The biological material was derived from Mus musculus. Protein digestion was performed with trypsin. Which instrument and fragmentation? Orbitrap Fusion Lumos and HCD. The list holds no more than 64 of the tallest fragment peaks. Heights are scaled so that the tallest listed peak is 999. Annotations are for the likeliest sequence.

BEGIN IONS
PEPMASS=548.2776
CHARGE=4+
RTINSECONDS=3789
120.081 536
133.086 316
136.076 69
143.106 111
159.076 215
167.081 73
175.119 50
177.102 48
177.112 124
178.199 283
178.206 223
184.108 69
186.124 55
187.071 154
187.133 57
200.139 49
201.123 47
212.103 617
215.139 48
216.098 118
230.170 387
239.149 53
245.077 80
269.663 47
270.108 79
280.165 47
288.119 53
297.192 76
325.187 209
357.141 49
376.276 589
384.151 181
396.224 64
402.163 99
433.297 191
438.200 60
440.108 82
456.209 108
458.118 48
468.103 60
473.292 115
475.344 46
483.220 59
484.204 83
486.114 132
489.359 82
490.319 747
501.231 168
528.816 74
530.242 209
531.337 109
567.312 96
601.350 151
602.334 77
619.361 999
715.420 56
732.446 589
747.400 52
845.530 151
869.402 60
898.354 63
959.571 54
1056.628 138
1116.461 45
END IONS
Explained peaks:
y3	619.361
y2	490.319
int(PN)	212.103
y4	732.446
y1	376.276
Imm-F	120.081
whole tag	230.170
a2	159.076
int(PNI)	325.187
b4-H2O	384.151
b5	501.231
b2	187.071
y3-H2O	601.350
y5	845.530
y7	1056.628
int(TN)	216.098
y2-NH3	473.292
b4	402.163
int(PNILE)	567.312
b5-NH3	484.204
int(DE)	245.077
b3-H2O	270.108
y3-NH3	602.334
y7^2	528.816
int(PN-CO)	184.108
int(APNI)	396.224
b10-H2O	898.354
b5-H2O	483.220
y4-NH3	715.420
y6	959.571
b3	288.119
b12-H2O	1116.461
Call: DATNVGDEGGFAPNILENK(+229.16) [high]
Modifications: a TMT 6/10/11-plex tag on K19
Formula: C91[13C]4H149N24[15N]O34
Bond coverage: 11 of 18
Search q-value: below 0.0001
Taxon: Mus musculus
Order taken from the database: D1-A2, G6-A12